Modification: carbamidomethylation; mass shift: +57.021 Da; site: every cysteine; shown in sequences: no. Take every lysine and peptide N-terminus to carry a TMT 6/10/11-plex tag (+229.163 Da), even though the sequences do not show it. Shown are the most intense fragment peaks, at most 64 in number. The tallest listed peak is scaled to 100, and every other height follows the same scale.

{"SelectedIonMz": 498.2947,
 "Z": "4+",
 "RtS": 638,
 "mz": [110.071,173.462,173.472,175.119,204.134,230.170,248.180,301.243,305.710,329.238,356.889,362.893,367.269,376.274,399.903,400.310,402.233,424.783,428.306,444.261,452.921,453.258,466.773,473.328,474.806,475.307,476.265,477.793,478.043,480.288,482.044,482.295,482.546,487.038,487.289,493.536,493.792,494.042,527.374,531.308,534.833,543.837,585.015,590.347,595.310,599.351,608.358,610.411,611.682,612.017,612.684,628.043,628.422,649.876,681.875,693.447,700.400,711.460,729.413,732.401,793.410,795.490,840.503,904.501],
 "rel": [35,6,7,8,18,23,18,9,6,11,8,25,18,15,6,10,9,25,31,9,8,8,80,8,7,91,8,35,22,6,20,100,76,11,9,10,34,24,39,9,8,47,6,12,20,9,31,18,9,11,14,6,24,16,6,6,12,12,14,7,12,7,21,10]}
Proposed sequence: VVVTM[Oxidation]EHTDKK
Reliability: 0.99
PTMs: oxidation on M5 | Molecular formula: C79[13C]12H155N18[15N]3O25S | Theoretical neutral mass: 1989.1537 Da | Precursor mass error: -2.0 ppm | Matched intensity: 64% | Bond coverage: 10 of 10 | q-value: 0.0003 | Protein match: Succinyl-CoA:3-ketoacid-coenzyme A transferase (CTHT_0017510, G0S2K1) | Protein positions: 444-454 | Species: Chaetomium thermophilum | Observed mass: 1989.150 Da | Residues the ladder does not order: none
Assigned peaks: 110.07 [H immonium], 230.17 [intact tag], 301.24 [a1], 329.24 [b1], 362.89 [y5+++], 367.27 [y2++], 376.27 [y1], 400.31 [a2], 424.78 [y3++], 428.31 [b2], 475.31 [y4++], 482.30 [precursor-CH4SO++++], 482.55 [precursor-CH4SO++++ iso1], 493.79 [precursor-H2O++++], 494.04 [precursor-NH3++++], 527.37 [b3], 534.83 [y5-H2O++], 543.84 [y5++], 599.35 [y6-H2O++], 608.36 [y6++], 610.41 [b4-H2O], 628.42 [b4], 649.88 [y7-CH4SO++], 681.88 [y7++], 700.40 [y8-CH4SO++], 711.46 [b5-CH4SO], 732.40 [y8++], 840.50 [b6-CH4SO], 904.50 [b6]

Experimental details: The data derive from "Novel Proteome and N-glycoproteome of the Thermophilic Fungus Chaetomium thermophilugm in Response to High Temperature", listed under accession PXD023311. In terms of species, the sample is from Thermochaetoides thermophila. Experimental condition: strain: CGMCC 3.17990; material: mycelium; medium: CCM medium; time: 3 days growth; temperature: 30, 50 and 55 °C mixed in one TMT set; fraction: 4. Protease for the digest: trypsin. Spectra were recorded on Q Exactive Plus using HCD fragmentation.